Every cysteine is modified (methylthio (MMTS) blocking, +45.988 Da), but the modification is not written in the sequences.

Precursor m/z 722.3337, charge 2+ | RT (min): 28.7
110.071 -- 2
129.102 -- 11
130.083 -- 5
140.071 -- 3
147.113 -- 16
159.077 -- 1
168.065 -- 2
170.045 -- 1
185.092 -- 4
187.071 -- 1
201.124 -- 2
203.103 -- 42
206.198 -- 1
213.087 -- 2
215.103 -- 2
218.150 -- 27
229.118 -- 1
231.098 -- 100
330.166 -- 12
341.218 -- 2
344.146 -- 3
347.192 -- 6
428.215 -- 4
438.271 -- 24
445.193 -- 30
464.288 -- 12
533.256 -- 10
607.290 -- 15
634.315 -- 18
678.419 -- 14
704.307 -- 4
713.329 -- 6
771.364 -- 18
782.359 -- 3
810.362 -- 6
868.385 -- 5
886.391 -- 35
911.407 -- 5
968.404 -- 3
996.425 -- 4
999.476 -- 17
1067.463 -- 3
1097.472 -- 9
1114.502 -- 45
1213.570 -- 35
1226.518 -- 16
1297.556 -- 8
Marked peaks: {"b2+": 231.10, "y10+": 1114.50, "a2+": 203.10, "y8+": 886.39, "y11+": 1213.57, "b4+": 445.19, "y2+": 218.15, "y7+": 771.36, "y9+": 999.48, "y1+": 147.11, "b11+": 1226.52, "y11++": 607.29, "b3+": 330.17, "y1-H2O+": 129.10, "y5+": 533.26, "b10+": 1097.47, "b12+": 1297.56, "y3+": 347.19, "b7+": 810.36, "precursor-H2O++": 713.33, "b8+": 911.41, "y8-H2O+": 868.39, "internal EVD": 344.15, "imm(H)": 110.07, "y2-NH3+": 201.12, "internal VD": 215.10, "b2-H2O+": 213.09, "internal EV": 229.12, "internal GE": 187.07, "internal TG": 159.08}
Sequences that fit: {"TEVDIDHTGEQ(deam)AK": "99%"}
PTMs: deamidation on Q11
Calculated monoisotopic mass: 1442.6525 Da
Precursor error: +0.2 ppm
Intensity explained: 82%
Bond coverage: 10 of 12
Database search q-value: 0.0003
Precursor neutral mass: 1442.653 Da
Residues the ladder does not order: T1-E2, G9-E10

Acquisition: Digested with trypsin. Data acquired on LTQ Orbitrap Elite.